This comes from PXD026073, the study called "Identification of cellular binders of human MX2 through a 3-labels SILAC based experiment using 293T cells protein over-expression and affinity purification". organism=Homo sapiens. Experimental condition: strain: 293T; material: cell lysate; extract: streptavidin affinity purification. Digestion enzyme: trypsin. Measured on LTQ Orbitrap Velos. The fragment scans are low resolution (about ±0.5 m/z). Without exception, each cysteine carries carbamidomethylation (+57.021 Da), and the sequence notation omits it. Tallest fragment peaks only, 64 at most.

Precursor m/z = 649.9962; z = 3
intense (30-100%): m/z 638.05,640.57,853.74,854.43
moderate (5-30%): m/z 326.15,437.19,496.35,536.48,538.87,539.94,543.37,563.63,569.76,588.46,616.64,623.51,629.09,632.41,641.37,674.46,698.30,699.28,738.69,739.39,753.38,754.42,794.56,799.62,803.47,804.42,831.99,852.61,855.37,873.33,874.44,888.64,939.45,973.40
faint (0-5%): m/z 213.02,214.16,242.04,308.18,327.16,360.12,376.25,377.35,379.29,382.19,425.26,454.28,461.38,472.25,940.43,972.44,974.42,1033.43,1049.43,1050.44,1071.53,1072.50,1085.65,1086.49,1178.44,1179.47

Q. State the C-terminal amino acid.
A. K, lysine.

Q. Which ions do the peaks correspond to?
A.
m/z 853.74: y15++
m/z 640.57: y5
m/z 616.64: y11++
m/z 588.46: y10++
m/z 803.47: y14++
m/z 674.46: y12++
m/z 738.69: y13++
m/z 569.76: y15+++
m/z 538.87: y9++
m/z 753.38: y6
m/z 698.30: b6-H2O
m/z 496.35: b9-H2O++
m/z 831.99: b15-H2O++
m/z 852.61: y7
m/z 939.45: y8
m/z 754.42: y6 iso1
m/z 326.15: b3-NH3
m/z 794.56: y14-H2O++
m/z 888.64: b16-H2O++
m/z 472.25: b4
m/z 940.43: y8 iso1
m/z 461.38: y8-H2O++
m/z 454.28: b4-H2O
m/z 377.35: y6++
m/z 242.04: b2

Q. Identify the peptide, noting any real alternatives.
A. QLTEEDGVHSVIEENIK[Label:13C(6)15N(2)], 99%

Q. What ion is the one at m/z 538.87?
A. m/z 538.87, ion y9++, the last 9 residues (HSVIEENIK), charge 2+.

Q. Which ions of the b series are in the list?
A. b2 and b4.

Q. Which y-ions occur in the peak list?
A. y5, y6, y7, y8, y9, y10, y11, y12, y13, y14 and y15.

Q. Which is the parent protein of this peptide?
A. Acetyl-CoA carboxylase 1 (ACACA, Q13085), residues 2277 to 2293.